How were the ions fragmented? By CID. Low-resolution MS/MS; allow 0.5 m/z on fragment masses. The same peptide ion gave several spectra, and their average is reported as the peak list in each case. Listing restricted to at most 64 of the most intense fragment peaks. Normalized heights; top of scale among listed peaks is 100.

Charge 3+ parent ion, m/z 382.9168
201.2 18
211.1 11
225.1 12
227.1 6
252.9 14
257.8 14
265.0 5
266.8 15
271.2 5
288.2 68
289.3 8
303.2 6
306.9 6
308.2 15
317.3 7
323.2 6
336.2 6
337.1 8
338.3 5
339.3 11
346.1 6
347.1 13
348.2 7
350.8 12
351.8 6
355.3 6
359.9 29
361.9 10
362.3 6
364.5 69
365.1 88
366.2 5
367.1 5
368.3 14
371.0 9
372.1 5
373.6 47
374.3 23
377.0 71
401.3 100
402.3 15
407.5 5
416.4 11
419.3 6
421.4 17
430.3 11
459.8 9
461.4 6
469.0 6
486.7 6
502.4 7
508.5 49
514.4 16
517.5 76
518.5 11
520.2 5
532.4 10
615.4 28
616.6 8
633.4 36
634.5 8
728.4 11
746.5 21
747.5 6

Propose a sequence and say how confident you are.
IPHLATLIIR [99%]

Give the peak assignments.
288.2 → y2
401.3 → y3
201.2 → y3(2+)
514.4 → y4
615.4 → y5
469.0 → y8(2+)
517.5 → y9(2+)
211.1 → b2
461.4 → b4
532.4 → b5
266.8 → b5(2+)
633.4 → b6
317.3 → b6(2+)
746.5 → b7
373.6 → b7(2+)
430.3 → b8(2+)
271.2 → y2-NH3
421.4 → b8-H2O(2+)
257.8 → b5-H2O(2+) or y4(2+)
308.2 → y5(2+) or b6-H2O(2+)
377.0 → prec-H2O(3+)
402.3 → y3 isotope
616.6 → y5 isotope
634.5 → b6 isotope
747.5 → b7 isotope

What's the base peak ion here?
Ion: y3. m/z: 401.3. Corresponds to the last 3 residues (IIR), charge 1+.

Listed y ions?
y2, y3, y4, y5, y8 and y9.

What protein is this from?
Nuclear cap-binding protein subunit 1 (cbc1, O14253), residues 92 to 101.

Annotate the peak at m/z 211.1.
The ion b2 accounts for m/z 211.1: the first 2 residues (IP), charge 1+.